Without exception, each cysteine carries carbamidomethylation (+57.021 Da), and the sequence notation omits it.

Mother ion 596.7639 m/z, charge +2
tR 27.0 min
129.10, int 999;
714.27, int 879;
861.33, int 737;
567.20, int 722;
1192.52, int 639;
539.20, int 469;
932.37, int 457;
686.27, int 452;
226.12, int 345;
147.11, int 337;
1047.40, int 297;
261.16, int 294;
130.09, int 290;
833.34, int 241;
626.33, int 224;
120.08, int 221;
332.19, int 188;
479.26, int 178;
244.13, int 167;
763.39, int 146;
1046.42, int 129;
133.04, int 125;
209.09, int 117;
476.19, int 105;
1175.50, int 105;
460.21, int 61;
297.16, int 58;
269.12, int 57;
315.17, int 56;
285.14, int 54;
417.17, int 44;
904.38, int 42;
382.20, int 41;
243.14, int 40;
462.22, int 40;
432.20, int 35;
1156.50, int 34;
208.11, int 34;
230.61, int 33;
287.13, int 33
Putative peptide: [-17.0265]-QGTCHFFANK (almost certain)
Modifications: cyclisation to pyroglutamate on the N-terminus
Matched intensity: 85%
From protein: Collagen alpha-4(IV) chain (COL4A4, P53420)
Protein positions: 1638-1647
Measured neutral mass: 1191.513 Da
Marked peaks:
mz,ion
120.08,immonium F
129.10,y1-H2O
130.09,y1-NH3
133.04,immonium C(cam)
147.11,y1
243.14,y2-H2O
244.13,y2-NH3
261.16,y2
285.14,int HF
315.17,y3-NH3
332.19,y3
382.20,y6++
432.20,int HFF
479.26,y4
539.20,a5
567.20,b5
626.33,y5
686.27,a6
714.27,b6
763.39,y6
833.34,a7
861.33,b7
932.37,b8
1046.42,b9
1192.52,parent

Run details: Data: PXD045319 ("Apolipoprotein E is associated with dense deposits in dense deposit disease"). The sample material stems from Homo sapiens. Enzymatic digestion was performed using trypsin.